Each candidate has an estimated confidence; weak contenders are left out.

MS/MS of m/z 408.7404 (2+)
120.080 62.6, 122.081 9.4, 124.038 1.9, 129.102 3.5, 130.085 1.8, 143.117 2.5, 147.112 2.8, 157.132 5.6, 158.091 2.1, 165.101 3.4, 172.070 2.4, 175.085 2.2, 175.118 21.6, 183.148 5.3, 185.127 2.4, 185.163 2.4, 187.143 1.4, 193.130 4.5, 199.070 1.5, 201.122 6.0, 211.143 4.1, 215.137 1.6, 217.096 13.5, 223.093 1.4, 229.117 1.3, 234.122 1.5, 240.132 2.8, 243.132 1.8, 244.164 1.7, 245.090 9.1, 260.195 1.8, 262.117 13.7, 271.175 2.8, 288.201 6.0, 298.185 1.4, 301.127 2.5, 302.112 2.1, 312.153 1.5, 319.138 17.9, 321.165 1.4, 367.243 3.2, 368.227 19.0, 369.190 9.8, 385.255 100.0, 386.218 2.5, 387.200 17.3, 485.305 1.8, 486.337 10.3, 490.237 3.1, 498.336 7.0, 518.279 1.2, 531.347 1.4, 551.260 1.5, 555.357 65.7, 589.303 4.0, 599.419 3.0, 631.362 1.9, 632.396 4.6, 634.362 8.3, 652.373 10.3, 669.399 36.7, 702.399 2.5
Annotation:
175.118  y1 +R
288.201  y2 +I
385.255  y3 +P
498.336  y4 +I
555.357  y5 +G
669.399  y6 +N
262.117  b2 +FN
319.138  b3 +G
158.091  y1-17
271.175  y2-17
367.243  y3-18
368.227  y3-17
652.373  y6-17
245.090  b2-17
301.127  b3-18
302.112  b3-17
234.122  a2
172.070  int NG
183.148  int IP-28
211.143  int IP
120.080  imm. F
Candidate: FNGIPIR - 0.99
Modifications: none
Share of listed intensity explained: 72%
Bond coverage: 6 of 6
Measured neutral mass: 815.466 Da
Order taken from the database: none

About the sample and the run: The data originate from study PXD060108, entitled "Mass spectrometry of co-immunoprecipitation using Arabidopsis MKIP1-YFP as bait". The sample was obtained from Arabidopsis thaliana. The sample was digested using trypsin. Instrument | Q Exactive. Where isotope peaks gave a fragment's charge, it was converted to its singly charged m/z.